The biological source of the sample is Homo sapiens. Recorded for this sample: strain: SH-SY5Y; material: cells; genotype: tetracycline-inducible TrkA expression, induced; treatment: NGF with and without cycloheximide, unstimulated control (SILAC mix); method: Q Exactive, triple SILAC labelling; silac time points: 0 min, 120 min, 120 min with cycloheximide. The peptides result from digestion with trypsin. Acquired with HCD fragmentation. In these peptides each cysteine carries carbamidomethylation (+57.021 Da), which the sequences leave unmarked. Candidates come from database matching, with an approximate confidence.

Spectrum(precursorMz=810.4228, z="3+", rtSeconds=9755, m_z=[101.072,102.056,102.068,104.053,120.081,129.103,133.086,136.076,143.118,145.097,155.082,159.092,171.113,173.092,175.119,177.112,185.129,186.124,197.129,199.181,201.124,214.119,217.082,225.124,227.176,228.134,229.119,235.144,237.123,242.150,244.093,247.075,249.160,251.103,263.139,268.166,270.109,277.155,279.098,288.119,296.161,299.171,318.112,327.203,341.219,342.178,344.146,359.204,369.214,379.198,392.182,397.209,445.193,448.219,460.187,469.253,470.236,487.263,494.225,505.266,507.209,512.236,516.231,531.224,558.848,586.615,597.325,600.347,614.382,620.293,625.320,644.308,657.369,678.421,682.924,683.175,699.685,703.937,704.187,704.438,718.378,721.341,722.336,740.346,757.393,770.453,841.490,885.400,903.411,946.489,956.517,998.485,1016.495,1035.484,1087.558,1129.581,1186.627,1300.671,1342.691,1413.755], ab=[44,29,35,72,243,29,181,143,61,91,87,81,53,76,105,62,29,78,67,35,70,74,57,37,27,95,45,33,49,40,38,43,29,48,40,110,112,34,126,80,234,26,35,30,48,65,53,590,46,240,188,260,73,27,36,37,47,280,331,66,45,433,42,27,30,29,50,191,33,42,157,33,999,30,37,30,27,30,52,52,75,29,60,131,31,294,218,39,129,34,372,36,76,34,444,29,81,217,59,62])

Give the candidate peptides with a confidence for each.
[-17.0265]-QLATDIDYLINVMDALGLQPSR - confident

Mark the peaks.
- 657.369: y6
- 359.204: y3
- 1087.558: y10
- 512.236: b5
- 956.517: y9
- 494.225: b5-18
- 770.453: y7
- 487.263: y4
- 397.209: b4
- 379.198: b4-18
- 296.161: b3
- 841.490: y8
- 1300.671: y12
- 600.347: y5
- 392.182: internal IDY
- 625.320: b6
- 136.076: immonium Y
- 740.346: b7
- 903.411: b8
- 279.098: internal DY
- 270.109: internal ATD-18
- 268.166: a3
- 175.119: y1
- 228.134: internal IN
- 145.097: internal AT-28
- 155.082: internal AT-18
- 1186.627: y11
- 288.119: internal ATD
- 186.124: internal NV-28
- 173.092: internal AT
- 1016.495: b9
- 214.119: internal NV
- 445.193: internal TDID
- 104.053: immonium M
- 201.124: internal DI-28
- 197.129: a2
- 505.266: internal IDYL
- 342.178: y3-17
- 1413.755: y13
- 143.118: internal LG-28
- 722.336: b7-18
- 1342.691: b12
- 217.082: internal TD
- 344.146: internal DID
- 171.113: internal LG
- 597.325: a6
- 251.103: internal DY-28
- 341.219: internal LIN
- 470.236: y4-17
- 369.214: a4
- 229.119: internal DI
- 507.209: internal DIDY
- 101.072: immonium Q
- 247.075: internal MD
- 242.150: internal LQ
- 885.400: b8-18
- 225.124: b2
- 469.253: y4-18
- 998.485: b9-18
- 460.187: internal NVMD
- 199.181: internal LI-28
- 318.112: internal MDA
- 277.155: internal YL
- 327.203: internal INV
- 1129.581: b10
- 185.129: internal LA
- 249.160: internal YL-28
- 227.176: internal LI
- 299.171: internal GLQ

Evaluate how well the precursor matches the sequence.
The error is +6.5 ppm relative to the theoretical m/z of 810.4175.

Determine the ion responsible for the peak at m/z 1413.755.
m/z 1413.755 corresponds to y13, i.e. the last 13 residues (INVMDALGLQPSR), charge 1+.

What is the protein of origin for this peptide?
Conserved oligomeric Golgi complex subunit 7 (COG7, P83436), residues 710 to 731.